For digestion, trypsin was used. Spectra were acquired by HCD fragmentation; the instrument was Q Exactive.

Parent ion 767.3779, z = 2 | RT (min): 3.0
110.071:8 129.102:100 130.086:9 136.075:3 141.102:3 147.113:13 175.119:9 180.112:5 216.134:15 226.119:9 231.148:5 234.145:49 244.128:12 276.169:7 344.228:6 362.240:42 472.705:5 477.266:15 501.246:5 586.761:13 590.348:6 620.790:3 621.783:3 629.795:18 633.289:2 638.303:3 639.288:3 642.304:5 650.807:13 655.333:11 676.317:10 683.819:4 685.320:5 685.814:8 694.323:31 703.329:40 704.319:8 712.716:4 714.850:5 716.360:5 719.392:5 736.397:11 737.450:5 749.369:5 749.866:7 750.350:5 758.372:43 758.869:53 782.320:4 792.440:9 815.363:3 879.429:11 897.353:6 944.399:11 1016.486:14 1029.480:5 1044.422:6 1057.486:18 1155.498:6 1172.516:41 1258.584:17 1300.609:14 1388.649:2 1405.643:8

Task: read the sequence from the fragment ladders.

Precursor m/z 767.3779 at 2+ works out to 1532.741 Da neutral mass.

y series, read from the C-terminus, beginning at water plus a proton (19.018):
y1 147.113: +128.095 = K
y2 234.145: +87.032 = S
y3 362.240: +128.095 = K
y4 477.266: +115.026 = D
y5 590.348: +113.082 = L/I
y6 719.392: +129.044 = E
y7 879.429: +160.037 = C(+57.02)
y8 1016.486: +137.057 = H
y(n) 1258.584: +242.098 = a mass that would fit N + Q
y(n) 1405.643: +147.059 = F
Subtract the last y ion from the whole peptide (MH+): 128.11 = K

Reading from the N-terminal end, the b series starts at a proton (1.007):
b2 276.169: +275.162 = a mass that would fit F + K
b(n) 655.333: +379.164 = residues not identified by this step
b(n) 815.363: +160.030 = C(+57.02)
b(n) 944.399: +129.036 = E
b(n) 1057.486: +113.087 = L/I
b(n) 1172.516: +115.030 = D
b(n) 1300.609: +128.093 = K
Delta mass, final b ion to full peptide (MH+ minus water): 215.13 = a mass that would fit K + S

Combined: KF[242.098]HC[Carbamidomethyl]ELDKSK. These steps give only the mass of each gap. L stands for leucine or isoleucine, which have the same mass.

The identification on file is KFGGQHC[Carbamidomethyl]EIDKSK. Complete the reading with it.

242.098: GGQ, 242.102 by calculation
The whole peptide comes to 1532.741 Da, against 1532.741 measured.

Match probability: 99%
Peak assignments: 129.102 is y1-H2O, 758.869 is precursor-NH3 2+, 234.145 is y2, 758.372 is precursor-H2O 2+, 362.240 is y3, 1172.516 is b10, 703.329 is y12 2+, 694.323 is b12 2+, 1057.486 is b9, 629.795 is y11 2+, 1258.584 is y11, 477.266 is y4, 216.134 is y2-H2O, 1016.486 is y8, 1300.609 is b11, 650.807 is b11 2+, 586.761 is b10 2+, 147.113 is y1, 244.128 is internal-DK, 655.333 is b6, 944.399 is b8, 879.429 is y7, 130.086 is y1-NH3, 685.814 is b12-NH3 2+, 1405.643 is y12, 110.071 is H immonium, 276.169 is b2, 344.228 is y3-H2O, 590.348 is y5, 1155.498 is b10-NH3, 472.705 is b8 2+, 719.392 is y6, 685.320 is b12-H2O 2+, 501.246 is b5-NH3, 815.363 is b7, 620.790 is y11-H2O 2+, 638.303 is b6-NH3